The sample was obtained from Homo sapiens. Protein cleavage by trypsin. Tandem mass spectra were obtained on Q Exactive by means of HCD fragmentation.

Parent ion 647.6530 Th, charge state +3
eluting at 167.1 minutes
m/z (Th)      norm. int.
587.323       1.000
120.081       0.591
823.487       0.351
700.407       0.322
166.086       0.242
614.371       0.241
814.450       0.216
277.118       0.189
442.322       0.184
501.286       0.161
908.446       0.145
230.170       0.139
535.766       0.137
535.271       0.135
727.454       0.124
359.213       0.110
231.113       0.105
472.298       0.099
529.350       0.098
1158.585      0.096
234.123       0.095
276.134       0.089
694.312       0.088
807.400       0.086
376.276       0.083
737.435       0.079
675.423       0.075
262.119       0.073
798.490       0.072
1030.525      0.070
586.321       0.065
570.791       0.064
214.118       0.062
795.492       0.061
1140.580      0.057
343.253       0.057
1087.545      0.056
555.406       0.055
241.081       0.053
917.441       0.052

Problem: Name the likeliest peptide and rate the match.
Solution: [+229.1629]-ELDINTDGAVNFQEF (prob. 99%)

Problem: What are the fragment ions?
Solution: 587.323 is b3 | 120.081 is immonium F | 700.407 is b4 | 166.086 is y1 | 814.450 is b5 | 277.118 is y2-H2O | 230.170 is intact tag | 359.213 is b1 | 472.298 is b2 | 1158.585 is b9 | 234.123 is internal NF-CO | 276.134 is internal FQ | 262.119 is internal NF | 1030.525 is b7 | 214.118 is internal VN | 1140.580 is b9-H2O | 1087.545 is b8

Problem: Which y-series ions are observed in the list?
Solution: y1.